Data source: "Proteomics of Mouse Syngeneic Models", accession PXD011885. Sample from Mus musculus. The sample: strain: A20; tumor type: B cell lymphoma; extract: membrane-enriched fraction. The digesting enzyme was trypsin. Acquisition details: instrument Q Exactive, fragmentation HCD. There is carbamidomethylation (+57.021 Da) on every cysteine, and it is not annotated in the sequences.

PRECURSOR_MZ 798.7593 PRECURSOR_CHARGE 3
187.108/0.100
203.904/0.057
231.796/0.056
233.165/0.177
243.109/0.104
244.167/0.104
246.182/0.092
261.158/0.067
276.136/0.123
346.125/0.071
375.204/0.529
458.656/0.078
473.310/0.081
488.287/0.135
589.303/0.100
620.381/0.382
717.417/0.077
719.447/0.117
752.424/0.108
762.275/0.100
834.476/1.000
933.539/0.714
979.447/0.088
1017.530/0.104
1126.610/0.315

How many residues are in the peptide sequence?
Residue count: 21.

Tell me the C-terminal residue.
K, lysine.

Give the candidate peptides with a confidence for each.
LFNLLESAETEDVVDVFQVVK (firm)

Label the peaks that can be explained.
a2: 233.165
y2: 246.182
b2: 261.158
FQ internal: 276.136
TED internal: 346.125
b3: 375.204
y4: 473.310
b4: 488.287
y5: 620.381
y6: 719.447
y7: 834.476
y8: 933.539
b9: 1017.530

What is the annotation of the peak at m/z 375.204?
Identity of m/z 375.204: b3 - the first 3 residues (LFN), charge 1+.

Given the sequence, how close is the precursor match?
Calculated m/z 798.7528 implies an error of +8.1 ppm.